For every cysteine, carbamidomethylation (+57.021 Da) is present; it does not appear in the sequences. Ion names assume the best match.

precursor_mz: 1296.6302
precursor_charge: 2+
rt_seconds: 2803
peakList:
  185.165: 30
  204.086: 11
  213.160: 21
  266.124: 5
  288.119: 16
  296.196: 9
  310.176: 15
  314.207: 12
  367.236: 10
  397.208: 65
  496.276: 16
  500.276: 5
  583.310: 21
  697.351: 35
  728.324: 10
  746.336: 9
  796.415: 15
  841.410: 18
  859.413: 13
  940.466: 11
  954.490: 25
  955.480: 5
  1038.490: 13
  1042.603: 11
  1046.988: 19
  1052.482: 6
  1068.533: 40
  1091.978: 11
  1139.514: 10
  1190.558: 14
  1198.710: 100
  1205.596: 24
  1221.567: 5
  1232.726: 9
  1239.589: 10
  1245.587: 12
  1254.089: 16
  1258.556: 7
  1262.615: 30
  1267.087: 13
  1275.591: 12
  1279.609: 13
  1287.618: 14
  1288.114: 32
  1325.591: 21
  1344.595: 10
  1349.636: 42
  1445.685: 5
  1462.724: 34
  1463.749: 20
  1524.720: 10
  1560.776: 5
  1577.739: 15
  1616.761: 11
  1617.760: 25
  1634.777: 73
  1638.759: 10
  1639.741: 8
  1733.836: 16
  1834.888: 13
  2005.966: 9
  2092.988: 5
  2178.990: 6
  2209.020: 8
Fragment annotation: 310.176 y2; 397.208 y3; 496.276 y4; 583.310 y5; 697.351 y6; 796.415 y7; 954.490 y9; 1068.533 y10; 1205.596 y11; 1262.615 y12; 1349.636 y13; 1462.724 y14; 1577.739 y15; 1634.777 y16; 1733.836 y17; 1834.888 y18; 2005.966 y20; 2092.988 y21; 1046.988 y21++; 1190.558 y24++; 213.160 b2; 314.207 b3; 500.276 b5; 859.413 b9; 1524.720 b16; 1638.759 b17; 1245.587 y12-NH3; 1445.685 y14-NH3; 1616.761 y16-H2O; 1617.760 y16-NH3; 1038.490 y21-NH3++; 296.196 b3-H2O; 367.236 b4-H2O; 841.410 b9-H2O; 940.466 b10-H2O; 2178.990 b23-NH3; 185.165 a2; 1287.618 precursor-H2O++; 1288.114 precursor-NH3++; 288.119 int(TAD)
Call: VITADSGNTVGDLSGHNGTVNSVSYK
Assignment confidence: firm
Competing matches: none found
Monoisotopic mass: 2591.2463 Da
Precursor mass error: -0.2 ppm
Backbone bonds with an ion: 20 of 25
Species: Dreissena polymorpha
Precursor neutral mass: 2591.246 Da
Order not fixed by the main ion series: V1-I2, A4-D5, G7-N8, G18-T19, Y25-K26

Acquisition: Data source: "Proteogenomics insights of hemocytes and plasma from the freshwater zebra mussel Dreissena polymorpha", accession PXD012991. The sample was prepared from Dreissena polymorpha. Digestion protease: trypsin. Measured on Q Exactive.